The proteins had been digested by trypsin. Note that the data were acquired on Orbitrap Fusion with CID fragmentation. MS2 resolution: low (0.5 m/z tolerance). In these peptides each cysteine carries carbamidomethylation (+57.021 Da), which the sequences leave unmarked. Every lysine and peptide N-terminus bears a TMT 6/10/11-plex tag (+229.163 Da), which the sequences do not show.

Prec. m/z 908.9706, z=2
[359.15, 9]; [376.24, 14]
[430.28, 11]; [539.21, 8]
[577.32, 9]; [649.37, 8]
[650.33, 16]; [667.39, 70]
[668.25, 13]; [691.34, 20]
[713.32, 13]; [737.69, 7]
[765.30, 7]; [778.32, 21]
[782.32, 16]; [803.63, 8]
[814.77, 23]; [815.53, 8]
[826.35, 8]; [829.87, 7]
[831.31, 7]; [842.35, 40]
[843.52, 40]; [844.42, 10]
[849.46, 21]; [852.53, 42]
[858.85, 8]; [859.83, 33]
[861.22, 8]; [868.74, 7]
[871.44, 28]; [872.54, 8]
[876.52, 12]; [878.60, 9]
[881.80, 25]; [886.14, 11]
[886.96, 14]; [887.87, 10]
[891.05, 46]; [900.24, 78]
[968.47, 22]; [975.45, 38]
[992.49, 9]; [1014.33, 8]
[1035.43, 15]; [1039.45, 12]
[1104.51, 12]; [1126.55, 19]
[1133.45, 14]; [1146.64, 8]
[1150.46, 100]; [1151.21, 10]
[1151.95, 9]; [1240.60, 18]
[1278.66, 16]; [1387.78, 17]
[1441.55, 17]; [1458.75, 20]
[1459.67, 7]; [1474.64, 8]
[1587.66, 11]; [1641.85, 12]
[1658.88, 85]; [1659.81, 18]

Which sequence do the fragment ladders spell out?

The precursor at m/z 908.9706, charge 2+, has a neutral mass of 1815.927 Da.

y series, C-terminal residue first, counted from water plus a proton (19.018):
y1 376.24: +357.22 = K(+229.16)
y2 539.21: +162.97 = Y
y3 667.39: +128.18 = Q
y4 782.32: +114.93 = D
y5 968.47: +186.15 = W
y6 1039.45: +70.98 = A
y7 1126.55: +87.10 = S
y8 1240.60: +114.05 = N
y9 1387.78: +147.18 = F
y10 1458.75: +70.97 = A
Last y -> MH+ (whole peptide): 358.18 = E with the terminal +229.16

Starting from a proton (1.007), the b series reads from the N-terminus:
b1 359.15: +358.14 = E with the terminal +229.16
b2 430.28: +71.13 = A
b3 577.32: +147.04 = F
b4 691.34: +114.02 = N
b5 778.32: +86.98 = S
b6 849.46: +71.14 = A
b7 1035.43: +185.97 = W
b8 1150.46: +115.03 = D
b9 1278.66: +128.20 = Q
b10 1441.55: +162.89 = Y
The last b ion falls 357.37 short of MH+ minus water, which corresponds to K(+229.16)

The matched peptide is EAFNSAWDQYK, calculated mass 1815.920 Da.

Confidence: almost certain
Peaks accounted for: b1+ (359.15), y1+ (376.24), b2+ (430.28), y2+ (539.21), b3+ (577.32), y3-H2O+ (649.37), y3-NH3+ (650.33), y3+ (667.39), y3+ iso1 (668.25), b4+ (691.34), y4-NH3+ (765.30), b5+ (778.32), y4+ (782.32), b6-H2O+ (831.31), b6+ (849.46), parent-H2O++ (900.24), y5+ (968.47), b7+ (1035.43), y6+ (1039.45), y7+ (1126.55), b8-NH3+ (1133.45), b8+ (1150.46), y8+ (1240.60), b9+ (1278.66), y9+ (1387.78), b10+ (1441.55), y10+ (1458.75), y10+ iso1 (1459.67)